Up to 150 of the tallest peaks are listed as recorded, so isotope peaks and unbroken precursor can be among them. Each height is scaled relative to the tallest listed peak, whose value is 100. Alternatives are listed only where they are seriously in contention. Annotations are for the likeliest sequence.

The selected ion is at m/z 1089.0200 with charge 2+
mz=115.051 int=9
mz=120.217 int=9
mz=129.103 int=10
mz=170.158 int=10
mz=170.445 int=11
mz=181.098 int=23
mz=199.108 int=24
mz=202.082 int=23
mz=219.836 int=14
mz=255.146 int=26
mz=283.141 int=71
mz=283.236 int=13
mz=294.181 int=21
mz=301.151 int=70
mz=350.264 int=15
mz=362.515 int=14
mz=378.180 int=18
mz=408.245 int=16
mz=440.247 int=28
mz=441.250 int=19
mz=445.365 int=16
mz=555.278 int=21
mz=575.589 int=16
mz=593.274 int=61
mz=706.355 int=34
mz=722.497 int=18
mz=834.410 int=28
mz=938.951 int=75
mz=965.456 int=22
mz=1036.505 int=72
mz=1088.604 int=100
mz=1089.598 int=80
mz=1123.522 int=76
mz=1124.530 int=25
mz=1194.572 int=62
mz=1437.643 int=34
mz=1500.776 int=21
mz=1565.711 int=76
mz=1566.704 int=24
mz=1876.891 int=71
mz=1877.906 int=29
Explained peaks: y10 (1123.52); y14 (1565.71); y17^2 (938.95); y9 (1036.51); b3-H2O (283.14); y17 (1876.89); b3 (301.15); y11 (1194.57); y5 (593.27); y6 (706.36); y13 (1437.64); y17+i (1877.91); y7 (834.41); y10+i (1124.53); y14+i (1566.70); int PT (199.11); b2 (202.08); int PT-H2O (181.10); y8 (965.46); int PTIQD (555.28); y3 (378.18); y1-H2O (129.10); b1 (115.05)
Peptide matches: {"[+43.0058]-ASVPTIQDQASAMQLSQC[+57.0215]AK": "99%"}
Molecular formula: C88H149N27O33S2; Calculated mass: 2176.0253 Da; Precursor mass error: +0.1 ppm; Intensity explained: 68%; Cleavages seen: 13 of 19; From protein: Talin-1 (TLN1, Q9Y490); Location: 1006-1025; Taxon: Homo sapiens; Order not fixed by the main ion series: P4-I6, D8-Q9, S16-Q17, C18-K20

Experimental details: Source organism: Homo sapiens. Proteins were proteolysed with trypsin. MS2 fragmentation method: HCD.